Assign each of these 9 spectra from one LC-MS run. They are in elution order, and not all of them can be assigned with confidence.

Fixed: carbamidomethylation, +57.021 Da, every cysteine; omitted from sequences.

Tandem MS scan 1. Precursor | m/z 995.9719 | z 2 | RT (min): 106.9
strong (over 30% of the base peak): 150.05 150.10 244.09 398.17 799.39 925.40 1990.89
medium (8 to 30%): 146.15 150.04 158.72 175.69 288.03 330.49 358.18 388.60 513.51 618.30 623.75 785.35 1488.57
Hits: no confident match

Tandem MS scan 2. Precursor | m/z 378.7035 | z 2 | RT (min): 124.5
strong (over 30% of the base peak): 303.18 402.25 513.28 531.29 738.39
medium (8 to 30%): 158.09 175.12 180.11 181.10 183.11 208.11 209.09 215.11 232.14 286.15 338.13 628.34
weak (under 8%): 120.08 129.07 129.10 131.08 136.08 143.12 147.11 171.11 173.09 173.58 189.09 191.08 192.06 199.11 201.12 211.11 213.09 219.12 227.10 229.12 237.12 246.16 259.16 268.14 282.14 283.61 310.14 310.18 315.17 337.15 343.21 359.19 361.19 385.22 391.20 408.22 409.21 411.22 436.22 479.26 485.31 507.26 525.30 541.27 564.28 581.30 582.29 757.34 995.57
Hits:
* QPEVAGR, probability 0.99
Mass error: -0.2 ppm
Annotation:
| m/z | ion |
|---|---|
| 531.29 | y5 |
| 303.18 | y3 |
| 513.28 | y5-H2O |
| 402.25 | y4 |
| 208.11 | b2-H2O |
| 232.14 | y2 |
| 338.13 | b3-NH3 |
| 628.34 | y6 |
| 209.09 | b2-NH3 |
| 175.12 | y1 |
| 286.15 | y3-NH3 |
| 158.09 | y1-NH3 |
| 215.11 | y2-NH3 |
| 436.22 | b4-H2O |
| 337.15 | b3-H2O |
| 201.12 | int(EV-CO) |
| 582.29 | b6 |
| 507.26 | b5-H2O |
| 564.28 | b6-H2O |
| 143.12 | int(VA-CO) |
| 129.07 | int(AG) |
| 229.12 | int(EV) |
| 227.10 | int(PE) |
| 199.11 | int(PE-CO) |
| 171.11 | int(VA) |
| 385.22 | y4-NH3 |
| 211.11 | int(EV-H2O) |

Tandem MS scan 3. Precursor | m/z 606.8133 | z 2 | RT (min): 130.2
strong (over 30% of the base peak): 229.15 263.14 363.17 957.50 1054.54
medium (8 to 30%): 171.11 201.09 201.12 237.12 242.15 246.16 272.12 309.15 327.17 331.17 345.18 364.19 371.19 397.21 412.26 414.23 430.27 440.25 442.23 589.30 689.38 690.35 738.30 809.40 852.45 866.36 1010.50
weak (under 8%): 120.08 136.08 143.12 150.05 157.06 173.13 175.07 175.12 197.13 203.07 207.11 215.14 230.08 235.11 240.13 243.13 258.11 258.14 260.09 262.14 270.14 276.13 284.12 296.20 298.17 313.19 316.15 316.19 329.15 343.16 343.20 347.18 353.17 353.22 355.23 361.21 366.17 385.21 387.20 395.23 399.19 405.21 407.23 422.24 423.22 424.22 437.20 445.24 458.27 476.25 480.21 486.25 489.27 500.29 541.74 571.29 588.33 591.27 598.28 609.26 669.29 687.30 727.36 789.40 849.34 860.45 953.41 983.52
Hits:
* GTPPAVVETDAR, probability 0.90
Mass error: -2.1 ppm
Annotation:
| m/z | ion |
|---|---|
| 1054.54 | y10 |
| 957.50 | y9 |
| 852.45 | b9 |
| 246.16 | y2 |
| 690.35 | y6 |
| 789.40 | y7 |
| 860.45 | y8 |
| 353.17 | b4 |
| 175.12 | y1 |
| 591.27 | y5 |
| 424.22 | b5 |

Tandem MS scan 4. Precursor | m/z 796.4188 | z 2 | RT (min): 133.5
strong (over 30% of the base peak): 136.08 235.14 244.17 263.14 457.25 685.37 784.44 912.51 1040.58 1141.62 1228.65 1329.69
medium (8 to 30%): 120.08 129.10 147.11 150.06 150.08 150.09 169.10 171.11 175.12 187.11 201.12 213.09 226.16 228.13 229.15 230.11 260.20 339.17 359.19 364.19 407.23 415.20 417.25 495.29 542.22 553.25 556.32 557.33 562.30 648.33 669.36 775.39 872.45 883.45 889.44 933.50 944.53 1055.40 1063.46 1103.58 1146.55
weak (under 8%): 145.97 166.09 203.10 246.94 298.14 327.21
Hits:
* VYTSTQQVQVVDPK, probability 0.99
Mass error: -1.4 ppm
Annotation:
| m/z | ion |
|---|---|
| 244.17 | y2 |
| 912.51 | y8 |
| 1228.65 | y11 |
| 1329.69 | y12 |
| 235.14 | a2 |
| 136.08 | Y immonium |
| 1040.58 | y9 |
| 1141.62 | y10 |
| 263.14 | b2 |
| 359.19 | y3 |
| 557.33 | y5 |
| 147.11 | y1 |
| 889.44 | b8-H2O |
| 129.10 | y1-H2O |
| 364.19 | b3 |
| 228.13 | int(QV) |
| 230.11 | int(TQ) |
| 226.16 | y2-H2O |
| 213.09 | int(DP) |

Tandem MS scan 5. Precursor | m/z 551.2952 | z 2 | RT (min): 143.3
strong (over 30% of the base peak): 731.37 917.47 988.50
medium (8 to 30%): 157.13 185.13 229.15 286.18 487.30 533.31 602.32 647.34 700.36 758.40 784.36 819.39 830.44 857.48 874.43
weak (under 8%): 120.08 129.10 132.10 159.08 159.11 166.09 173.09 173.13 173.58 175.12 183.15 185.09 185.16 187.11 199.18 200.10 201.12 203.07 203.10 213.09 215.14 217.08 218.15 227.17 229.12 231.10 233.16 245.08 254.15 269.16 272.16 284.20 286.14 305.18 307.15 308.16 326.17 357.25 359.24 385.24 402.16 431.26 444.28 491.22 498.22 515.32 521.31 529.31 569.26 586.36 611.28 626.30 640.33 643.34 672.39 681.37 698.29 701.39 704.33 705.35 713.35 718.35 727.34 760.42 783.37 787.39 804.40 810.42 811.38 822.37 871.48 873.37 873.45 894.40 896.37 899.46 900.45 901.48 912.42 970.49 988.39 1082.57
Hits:
* IASVEDQLAR, probability 0.90
Mass error: -6.1 ppm
Annotation:
| m/z | ion |
|---|---|
| 917.47 | y8 |
| 731.37 | y6 |
| 988.50 | y9 |
| 602.32 | y5 |
| 830.44 | y7 |
| 185.13 | b2 |
| 157.13 | a2 |
| 487.30 | y4 |
| 175.12 | y1 |
| 159.08 | int(AS) |
| 254.15 | b3-H2O |
| 899.46 | y8-H2O |
| 159.11 | int(SV-CO) |
| 217.08 | int(ED-CO) |
| 201.12 | int(VE-CO) |
| 970.49 | y9-H2O |
| 272.16 | b3 |
| 713.35 | y6-H2O |
| 245.08 | int(ED) |
| 187.11 | int(SV) |
| 900.45 | y8-NH3 |
| 229.12 | int(VE) |
| 359.24 | y3 |

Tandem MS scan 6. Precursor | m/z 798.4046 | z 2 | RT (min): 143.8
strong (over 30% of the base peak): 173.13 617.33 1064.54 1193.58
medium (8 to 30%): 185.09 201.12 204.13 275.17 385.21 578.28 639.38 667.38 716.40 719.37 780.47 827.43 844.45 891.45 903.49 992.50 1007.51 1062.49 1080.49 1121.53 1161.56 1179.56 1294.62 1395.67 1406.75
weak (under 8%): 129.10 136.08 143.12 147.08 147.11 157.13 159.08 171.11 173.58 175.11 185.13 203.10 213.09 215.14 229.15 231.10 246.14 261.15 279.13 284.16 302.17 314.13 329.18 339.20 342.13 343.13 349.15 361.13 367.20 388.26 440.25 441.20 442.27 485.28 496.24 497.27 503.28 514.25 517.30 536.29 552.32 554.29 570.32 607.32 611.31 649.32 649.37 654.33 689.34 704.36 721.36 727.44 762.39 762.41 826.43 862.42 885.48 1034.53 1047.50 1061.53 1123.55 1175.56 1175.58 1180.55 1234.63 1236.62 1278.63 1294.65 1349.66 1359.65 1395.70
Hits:
* SITTEGYQVNDLAGK, probability 0.90
Mass error: +6.8 ppm
Annotation:
| m/z | ion |
|---|---|
| 1064.54 | y10 |
| 1193.58 | y11 |
| 173.13 | a2 |
| 617.33 | y6 |
| 844.45 | y8 |
| 716.40 | y7 |
| 1294.62 | y12 |
| 1007.51 | y9 |
| 1395.67 | y13 |
| 201.12 | b2 |
| 827.43 | y8-NH3 |
| 385.21 | b4-H2O |
| 204.13 | y2 |
| 185.09 | int(TT-H2O) |
| 275.17 | y3 |
| 302.17 | b3 |
| 1047.50 | y10-NH3 |
| 388.26 | y4 |
| 503.28 | y5 |
| 203.10 | int(TT) |
| 514.25 | b5-H2O |
| 1175.58 | y11-H2O |
| 284.16 | b3-H2O |
| 215.14 | int(IT) |
| 826.43 | y8-H2O |
| 129.10 | y1-H2O |
| 231.10 | int(TE) |
| 175.11 | int(TT-CO) |
| 349.15 | int(GYQ) |
| 147.11 | y1 |
| 157.13 | int(LA-CO) |
| 185.13 | int(LA) |
| 213.09 | int(TE-H2O) |
| 136.08 | Y immonium |
| 689.34 | y13-H2O++ |

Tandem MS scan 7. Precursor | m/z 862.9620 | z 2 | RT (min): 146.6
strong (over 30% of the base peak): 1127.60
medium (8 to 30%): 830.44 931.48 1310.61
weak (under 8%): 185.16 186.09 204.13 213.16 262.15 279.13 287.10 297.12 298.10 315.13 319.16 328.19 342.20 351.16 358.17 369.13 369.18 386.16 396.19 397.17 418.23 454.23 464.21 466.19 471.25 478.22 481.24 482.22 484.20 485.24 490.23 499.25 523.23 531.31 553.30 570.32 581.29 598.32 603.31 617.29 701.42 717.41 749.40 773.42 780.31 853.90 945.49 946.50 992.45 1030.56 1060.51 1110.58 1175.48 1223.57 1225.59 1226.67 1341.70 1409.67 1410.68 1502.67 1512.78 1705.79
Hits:
* LVGNDVPVTGPVVTDSR, probability 0.99
Mass error: -0.6 ppm
Annotation:
| m/z | ion |
|---|---|
| 1127.60 | y11 |
| 830.44 | y8 |
| 931.48 | y9 |
| 482.22 | b5-NH3 |
| 1226.67 | y12 |
| 499.25 | b5 |
| 262.15 | y2 |
| 386.16 | int(VGND) |
| 1030.56 | y10 |
| 581.29 | b6-NH3 |
| 598.32 | b6 |
| 1341.70 | y13 |
| 185.16 | a2 |
| 773.42 | y7 |
| 213.16 | b2 |
| 287.10 | int(GND) |
| 570.32 | a6 |
| 481.24 | b5-H2O |
| 1512.78 | y15 |
| 478.22 | y4 |
| 1110.58 | y11-NH3 |

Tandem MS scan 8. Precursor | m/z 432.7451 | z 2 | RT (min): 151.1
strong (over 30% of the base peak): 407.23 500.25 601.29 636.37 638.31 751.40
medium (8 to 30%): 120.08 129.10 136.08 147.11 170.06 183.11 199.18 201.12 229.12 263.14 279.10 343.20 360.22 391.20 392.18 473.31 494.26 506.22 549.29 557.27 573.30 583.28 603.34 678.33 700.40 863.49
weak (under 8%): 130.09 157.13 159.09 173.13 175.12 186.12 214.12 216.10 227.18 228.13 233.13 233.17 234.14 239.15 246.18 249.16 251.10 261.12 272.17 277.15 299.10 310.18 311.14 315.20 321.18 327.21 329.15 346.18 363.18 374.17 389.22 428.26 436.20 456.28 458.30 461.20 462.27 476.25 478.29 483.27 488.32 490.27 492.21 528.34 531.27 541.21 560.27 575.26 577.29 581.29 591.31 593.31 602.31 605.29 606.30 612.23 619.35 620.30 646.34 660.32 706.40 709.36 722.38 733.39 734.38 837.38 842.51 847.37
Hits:
* ILGSSPYK, probability 0.99
Mass error: +0.4 ppm
Annotation:
| m/z | ion |
|---|---|
| 751.40 | y7 |
| 638.31 | y6 |
| 407.23 | y3 |
| 199.18 | a2 |
| 136.08 | Y immonium |
| 147.11 | y1 |
| 129.10 | y1-H2O |
| 494.26 | y4 |
| 733.39 | y7-H2O |
| 620.30 | y6-H2O |
| 581.29 | y5 |
| 227.18 | b2 |
| 734.38 | y7-NH3 |
| 310.18 | y2 |
| 130.09 | y1-NH3 |
| 476.25 | y4-H2O |
| 329.15 | int(GSSP) |
| 389.22 | y3-H2O |

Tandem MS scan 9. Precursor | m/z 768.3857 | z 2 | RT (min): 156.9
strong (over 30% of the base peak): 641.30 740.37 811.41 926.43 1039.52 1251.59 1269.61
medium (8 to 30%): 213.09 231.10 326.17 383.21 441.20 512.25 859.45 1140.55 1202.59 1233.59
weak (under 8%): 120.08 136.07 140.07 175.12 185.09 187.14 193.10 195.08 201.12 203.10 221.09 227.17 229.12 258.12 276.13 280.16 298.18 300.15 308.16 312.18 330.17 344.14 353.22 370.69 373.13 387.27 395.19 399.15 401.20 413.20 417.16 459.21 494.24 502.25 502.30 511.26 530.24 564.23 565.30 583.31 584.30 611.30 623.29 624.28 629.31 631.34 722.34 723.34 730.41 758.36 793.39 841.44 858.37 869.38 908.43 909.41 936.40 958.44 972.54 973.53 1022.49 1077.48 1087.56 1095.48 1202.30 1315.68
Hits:
* GYLDDIEVEDVLR, probability 0.45
* GYIDDIEVEDVLR, probability 0.45
Annotation (best match):
| m/z | ion |
|---|---|
| 1202.59 | y10 |
| 859.45 | y7 |
| 175.12 | y1 |
| 1087.56 | y9 |
| 730.41 | y6 |
| 972.54 | y8 |
| 631.34 | y5 |
| 193.10 | a2 |
| 221.09 | b2 |
| 1315.68 | y11 |
| 502.30 | y4 |
| 841.44 | y7-H2O |
| 136.07 | Y immonium |
| 387.27 | y3 |
| 564.23 | b5 |

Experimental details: Sampled organism(s): Schaalia odontolytica. Sample details: material: cell wall; medium: brain heart infusion (BHI) broth; time: 24 h growth; extract: mutanolysin-released cell wall proteins. The sample was digested using trypsin. Measurements were performed with Orbitrap Fusion as the instrument.